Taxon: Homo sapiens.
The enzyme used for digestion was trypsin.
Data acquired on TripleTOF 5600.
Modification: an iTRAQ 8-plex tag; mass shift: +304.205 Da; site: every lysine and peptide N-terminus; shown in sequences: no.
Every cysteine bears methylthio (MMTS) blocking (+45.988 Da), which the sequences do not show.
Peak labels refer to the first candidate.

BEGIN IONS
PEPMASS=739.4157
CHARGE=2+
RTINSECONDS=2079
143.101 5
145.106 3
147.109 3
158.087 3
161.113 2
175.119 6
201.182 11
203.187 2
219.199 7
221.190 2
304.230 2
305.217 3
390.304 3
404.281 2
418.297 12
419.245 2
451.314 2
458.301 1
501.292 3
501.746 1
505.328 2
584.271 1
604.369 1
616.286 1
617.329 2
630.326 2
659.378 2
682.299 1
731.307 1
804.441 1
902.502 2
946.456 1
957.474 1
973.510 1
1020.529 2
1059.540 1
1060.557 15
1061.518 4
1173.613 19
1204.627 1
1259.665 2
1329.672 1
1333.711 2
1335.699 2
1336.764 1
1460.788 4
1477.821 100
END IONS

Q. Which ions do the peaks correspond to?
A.
175.119 → y1 +R
458.301 → y4 +LAV
659.378 → y6 +NS
973.510 → y9 +ANE
1060.557 → y10 +S
418.297 → b1 +I
505.328 → b2 +S
1020.529 → b7
1204.627 → b9 +LA
390.304 → a1
1477.821 → parent

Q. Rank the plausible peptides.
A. ISANENSLAVR (0.99)